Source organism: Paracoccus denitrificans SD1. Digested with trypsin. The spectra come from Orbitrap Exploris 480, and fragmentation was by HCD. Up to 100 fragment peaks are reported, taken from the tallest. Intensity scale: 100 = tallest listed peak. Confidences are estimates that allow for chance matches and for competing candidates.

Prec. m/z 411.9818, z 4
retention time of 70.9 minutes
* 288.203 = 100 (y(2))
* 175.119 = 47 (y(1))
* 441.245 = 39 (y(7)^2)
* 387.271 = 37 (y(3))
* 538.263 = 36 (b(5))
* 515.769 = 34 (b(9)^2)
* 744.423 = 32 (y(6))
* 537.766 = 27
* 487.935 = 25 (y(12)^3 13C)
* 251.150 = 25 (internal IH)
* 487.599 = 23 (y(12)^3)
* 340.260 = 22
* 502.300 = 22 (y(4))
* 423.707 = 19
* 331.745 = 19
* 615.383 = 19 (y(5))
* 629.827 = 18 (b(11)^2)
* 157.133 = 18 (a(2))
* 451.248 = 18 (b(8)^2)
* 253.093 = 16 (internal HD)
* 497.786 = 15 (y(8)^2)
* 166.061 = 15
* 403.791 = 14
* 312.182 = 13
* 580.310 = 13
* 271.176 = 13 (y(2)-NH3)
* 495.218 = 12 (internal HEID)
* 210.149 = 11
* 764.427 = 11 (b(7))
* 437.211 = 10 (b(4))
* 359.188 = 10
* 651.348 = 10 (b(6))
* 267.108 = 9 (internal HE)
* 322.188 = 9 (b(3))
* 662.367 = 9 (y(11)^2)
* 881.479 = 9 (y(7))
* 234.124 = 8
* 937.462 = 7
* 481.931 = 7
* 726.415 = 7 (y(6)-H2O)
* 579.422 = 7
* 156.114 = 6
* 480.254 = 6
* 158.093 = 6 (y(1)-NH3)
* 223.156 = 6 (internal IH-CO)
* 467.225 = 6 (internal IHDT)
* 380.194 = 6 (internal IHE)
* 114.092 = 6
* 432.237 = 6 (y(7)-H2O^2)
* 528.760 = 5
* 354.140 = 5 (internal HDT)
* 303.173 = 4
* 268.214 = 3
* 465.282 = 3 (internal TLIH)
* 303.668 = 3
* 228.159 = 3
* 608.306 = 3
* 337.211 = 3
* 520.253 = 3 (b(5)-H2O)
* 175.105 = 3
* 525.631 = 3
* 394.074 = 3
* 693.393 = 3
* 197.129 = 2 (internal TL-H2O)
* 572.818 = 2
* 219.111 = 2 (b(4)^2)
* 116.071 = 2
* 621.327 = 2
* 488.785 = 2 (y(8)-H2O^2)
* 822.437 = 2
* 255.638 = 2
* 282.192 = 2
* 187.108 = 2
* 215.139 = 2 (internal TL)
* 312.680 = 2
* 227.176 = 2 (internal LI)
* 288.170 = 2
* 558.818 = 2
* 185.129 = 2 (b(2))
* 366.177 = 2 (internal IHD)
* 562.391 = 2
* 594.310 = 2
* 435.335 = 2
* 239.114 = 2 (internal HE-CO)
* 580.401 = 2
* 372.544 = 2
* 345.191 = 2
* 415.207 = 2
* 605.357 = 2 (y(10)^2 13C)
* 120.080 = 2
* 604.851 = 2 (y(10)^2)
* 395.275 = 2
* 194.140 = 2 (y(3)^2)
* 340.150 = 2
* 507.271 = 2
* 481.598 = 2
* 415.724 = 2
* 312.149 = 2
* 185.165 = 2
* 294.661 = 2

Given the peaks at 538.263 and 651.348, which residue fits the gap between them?
The interval measures 113.085 and matches leucine or isoleucine (L/I), residue mass 113.084.

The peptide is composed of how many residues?
Its length is 14 residues.

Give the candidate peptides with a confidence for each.
AIHDTLIHEIDVLR
Assignment confidence: 0.99
Not ruled out: none found

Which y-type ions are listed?
y1, y2, y3, y4, y5, y6, y7, y8, y10, y11 and y12.

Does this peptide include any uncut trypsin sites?
None.

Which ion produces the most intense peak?
At m/z 288.203 the ion is y(2), which denotes the last 2 residues (LR), charge 1+.

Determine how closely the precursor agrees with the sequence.
Against the calculated m/z of 411.9822, the error is -0.9 ppm.